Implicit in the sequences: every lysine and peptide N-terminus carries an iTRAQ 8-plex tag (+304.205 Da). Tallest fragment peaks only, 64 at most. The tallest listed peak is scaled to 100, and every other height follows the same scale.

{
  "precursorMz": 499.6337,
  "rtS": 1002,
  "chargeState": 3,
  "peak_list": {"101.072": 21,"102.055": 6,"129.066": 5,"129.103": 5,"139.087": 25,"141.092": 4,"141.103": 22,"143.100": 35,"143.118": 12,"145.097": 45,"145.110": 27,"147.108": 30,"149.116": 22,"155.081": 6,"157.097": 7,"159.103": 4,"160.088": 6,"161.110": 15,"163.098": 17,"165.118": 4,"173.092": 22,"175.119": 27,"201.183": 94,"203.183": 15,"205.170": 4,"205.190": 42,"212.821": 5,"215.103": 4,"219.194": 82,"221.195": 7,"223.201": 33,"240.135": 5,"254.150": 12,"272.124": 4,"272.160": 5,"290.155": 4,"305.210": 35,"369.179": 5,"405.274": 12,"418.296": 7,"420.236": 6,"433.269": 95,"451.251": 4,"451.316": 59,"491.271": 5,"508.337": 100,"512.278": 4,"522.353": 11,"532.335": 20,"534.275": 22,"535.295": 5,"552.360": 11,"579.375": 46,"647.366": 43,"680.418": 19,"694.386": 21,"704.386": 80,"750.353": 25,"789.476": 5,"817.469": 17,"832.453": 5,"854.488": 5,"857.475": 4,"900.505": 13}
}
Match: QVDGLTAGK 0.99
Elemental formula: C51[13C]14H113N17[15N]2O20
Matched intensity: 43%
Backbone bonds with an ion: 8 of 8
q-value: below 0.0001
Annotated peaks:
m/z 101.072: Imm-Q
m/z 254.150: internal GLT-H2O
m/z 272.124: internal VDG
m/z 272.160: internal GLT
m/z 305.210: cleaved tag
m/z 405.274: a1
m/z 433.269: b1
m/z 451.316: y1
m/z 508.337: y2
m/z 532.335: b2
m/z 579.375: y3
m/z 647.366: b3
m/z 680.418: y4
m/z 704.386: b4
m/z 789.476: a5
m/z 817.469: b5
m/z 900.505: b6-H2O

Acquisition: The analysed material came from Acanthochromis polyacanthus. Sample conditions: material: whole brain; time: juvenile, 5 weeks old; extract: protein, tryptic peptides, SCX fractionated; mixed channels: control and elevated CO2 (short-term, long-term, inter-generational) for sensitive and tolerant parental phenotypes. Digestion of the proteins employed trypsin. Data acquired on Q Exactive HF.